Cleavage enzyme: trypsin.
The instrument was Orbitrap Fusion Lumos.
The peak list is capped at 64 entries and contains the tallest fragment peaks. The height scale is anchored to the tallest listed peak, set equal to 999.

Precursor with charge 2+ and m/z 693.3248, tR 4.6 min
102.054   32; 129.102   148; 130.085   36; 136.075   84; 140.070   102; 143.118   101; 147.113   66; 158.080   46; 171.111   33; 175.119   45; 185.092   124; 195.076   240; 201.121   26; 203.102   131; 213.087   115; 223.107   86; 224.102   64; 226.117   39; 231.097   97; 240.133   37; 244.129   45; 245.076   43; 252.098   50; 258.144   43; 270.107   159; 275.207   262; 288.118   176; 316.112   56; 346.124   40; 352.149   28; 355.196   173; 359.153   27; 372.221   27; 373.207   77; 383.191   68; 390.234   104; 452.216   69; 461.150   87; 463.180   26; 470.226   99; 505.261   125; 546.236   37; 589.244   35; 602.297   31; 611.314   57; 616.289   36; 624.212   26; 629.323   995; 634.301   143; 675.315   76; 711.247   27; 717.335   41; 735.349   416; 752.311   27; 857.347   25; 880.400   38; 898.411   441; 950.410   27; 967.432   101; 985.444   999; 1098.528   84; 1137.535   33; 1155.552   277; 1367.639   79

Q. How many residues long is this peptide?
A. 12 residues long.

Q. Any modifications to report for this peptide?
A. No, nothing to report.

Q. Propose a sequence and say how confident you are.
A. ETGLSYTEDDKK (confidence 0.99)

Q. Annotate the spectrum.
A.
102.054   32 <a1>; 129.102   148 <y1-H2O>; 130.085   36 <y1-NH3>; 136.075   84 <immonium Y>; 140.070   102 <?>; 143.118   101 <internal GL-CO>; 147.113   66 <y1>; 158.080   46 <?>; 171.111   33 <internal GL>; 175.119   45 <?>; 185.092   124 <?>; 195.076   240 <?>; 201.121   26 <internal LS>; 203.102   131 <a2>; 213.087   115 <b2-H2O>; 223.107   86 <?>; 224.102   64 <?>; 226.117   39 <?>; 231.097   97 <b2>; 240.133   37 <internal GLS-H2O>; 244.129   45 <internal DK>; 245.076   43 <internal ED>; 252.098   50 <?>; 258.144   43 <internal GLS>; 270.107   159 <b3-H2O>; 275.207   262 <y2>; 288.118   176 <b3>; 316.112   56 <?>; 346.124   40 <internal TED>; 352.149   28 <internal SYT>; 355.196   173 <?>; 359.153   27 <internal DDK>; 372.221   27 <y3-H2O>; 373.207   77 <y3-NH3>; 383.191   68 <b4-H2O>; 390.234   104 <y3>; 452.216   69 <?>; 461.150   87 <internal TEDD>; 463.180   26 <?>; 470.226   99 <b5-H2O>; 505.261   125 <y4>; 546.236   37 <?>; 589.244   35 <?>; 602.297   31 <?>; 611.314   57 <?>; 616.289   36 <y5-H2O>; 624.212   26 <?>; 629.323   995 <?>; 634.301   143 <y5>; 675.315   76 <?>; 711.247   27 <?>; 717.335   41 <y6-H2O>; 735.349   416 <y6>; 752.311   27 <?>; 857.347   25 <?>; 880.400   38 <y7-H2O>; 898.411   441 <y7>; 950.410   27 <?>; 967.432   101 <y8-H2O>; 985.444   999 <y8>; 1098.528   84 <y9>; 1137.535   33 <y10-H2O>; 1155.552   277 <y10>; 1367.639   79 <?>

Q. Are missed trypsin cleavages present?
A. The missed-cleavage count is 1, with no cut after K11.

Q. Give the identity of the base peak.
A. The ion y8 gives the peak at m/z 985.444; it corresponds to the last 8 residues (SYTEDDKK), charge 1+.

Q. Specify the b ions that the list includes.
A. b2 and b3.

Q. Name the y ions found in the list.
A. y1, y2, y3, y4, y5, y6, y7, y8, y9 and y10.